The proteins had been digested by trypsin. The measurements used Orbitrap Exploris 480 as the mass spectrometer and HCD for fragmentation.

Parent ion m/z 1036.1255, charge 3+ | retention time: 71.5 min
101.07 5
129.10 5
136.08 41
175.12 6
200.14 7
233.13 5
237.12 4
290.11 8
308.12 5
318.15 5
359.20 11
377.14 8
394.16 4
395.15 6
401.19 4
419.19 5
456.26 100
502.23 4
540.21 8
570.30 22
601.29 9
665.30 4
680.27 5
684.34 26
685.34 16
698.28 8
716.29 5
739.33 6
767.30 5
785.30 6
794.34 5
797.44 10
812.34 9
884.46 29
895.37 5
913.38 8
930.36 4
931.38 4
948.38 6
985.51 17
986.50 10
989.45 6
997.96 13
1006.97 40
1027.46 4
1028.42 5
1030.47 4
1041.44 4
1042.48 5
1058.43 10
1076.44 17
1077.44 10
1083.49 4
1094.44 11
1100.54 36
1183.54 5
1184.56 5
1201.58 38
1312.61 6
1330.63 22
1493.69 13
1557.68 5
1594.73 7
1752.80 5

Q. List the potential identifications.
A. GSYSYGTSYGAPYGTTYETN[Deamidated]TSINNPPSR - 0.98

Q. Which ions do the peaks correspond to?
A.
Imm-Y	136.08
y1	175.12
b3-18	290.11
b3	308.12
int(PYG)	318.15
y3	359.20
b4-18	377.14
int(TYE)	394.16
b4	395.15
int(PYGT)	419.19
y4	456.26
b5-18	540.21
y5	570.30
y11^2	601.29
y6	684.34
b7-18	698.28
b7	716.29
b8-18	785.30
y7	797.44
y8	884.46
b9-18	948.38
y9	985.51
y18-18^2	997.96
y18^2	1006.97
y19^2	1042.48
b11-18	1076.44
b11	1094.44
y10	1100.54
y11-17	1184.56
y11	1201.58
y12-18	1312.61
y12	1330.63
y13	1493.69
y14	1594.73
y16	1752.80

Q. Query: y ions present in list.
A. y1, y3, y4, y5, y6, y7, y8, y9, y10, y11, y12, y13, y14, y16, y18 and y19.

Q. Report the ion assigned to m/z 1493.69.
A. At m/z 1493.69: y13, corresponding to the last 13 residues (YETNTSINNPPSR), charge 1+.

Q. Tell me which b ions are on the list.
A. b3, b4, b7 and b11.

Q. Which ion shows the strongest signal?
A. The peak at m/z 456.26 is the ion y4, which here means the last 4 residues (PPSR), charge 1+.